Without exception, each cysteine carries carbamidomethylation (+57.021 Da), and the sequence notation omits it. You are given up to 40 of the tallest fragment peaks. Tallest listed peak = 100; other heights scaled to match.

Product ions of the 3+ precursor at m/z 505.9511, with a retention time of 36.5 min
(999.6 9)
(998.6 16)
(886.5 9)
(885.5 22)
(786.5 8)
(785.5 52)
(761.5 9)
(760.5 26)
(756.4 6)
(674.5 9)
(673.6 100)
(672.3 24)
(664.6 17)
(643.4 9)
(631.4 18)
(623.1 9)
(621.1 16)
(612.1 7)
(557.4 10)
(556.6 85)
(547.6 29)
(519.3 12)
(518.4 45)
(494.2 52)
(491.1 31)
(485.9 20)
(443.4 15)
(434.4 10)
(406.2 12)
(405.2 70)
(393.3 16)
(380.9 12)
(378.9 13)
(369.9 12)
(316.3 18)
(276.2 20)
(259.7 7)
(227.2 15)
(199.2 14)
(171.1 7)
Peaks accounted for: 276.2 is y2; 405.2 is y3; 518.4 is y4; 259.7 is y4²⁺; 631.4 is y5; 316.3 is y5²⁺; 760.5 is y6; 380.9 is y6²⁺; 494.2 is y8²⁺; 623.1 is y11²⁺; 673.6 is y12²⁺; 171.1 is b2; 643.4 is b7; 756.4 is b8; 378.9 is b8²⁺; 885.5 is b9; 443.4 is b9²⁺; 998.6 is b10; 556.6 is b11²⁺; 621.1 is b12²⁺; 369.9 is b8-H2O²⁺; 434.4 is b9-H2O²⁺; 491.1 is b10-H2O²⁺; 547.6 is b11-H2O²⁺; 612.1 is b12-H2O²⁺; 406.2 is y3 13C; 519.3 is y4 13C; 761.5 is y6 13C; 886.5 is b9 13C; 999.6 is b10 13C
Peptide call: GITGSNLLEILETR [very high]
Formula: C65H114N18O23
Calculated mass: 1514.8304 Da
Share of listed intensity explained: 79%
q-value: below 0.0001
Protein match: Small ribosomal subunit protein uS4 (rpsD, A0AAC9QTD9)
Position in protein: 87-100
Neutral mass: 1514.831 Da
Order taken from the database: G1-I2, G4-N6, T13-R14

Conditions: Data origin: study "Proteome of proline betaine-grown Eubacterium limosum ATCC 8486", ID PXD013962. The biological material was derived from Eubacterium limosum. The sample: strain: ATCC 8486; material: cells; medium: defined medium with 50 mM proline betaine; treatment: growth substrate proline betaine. For digestion, trypsin was used. Instrument: Orbitrap Fusion. Fragment tolerance: 0.5 m/z.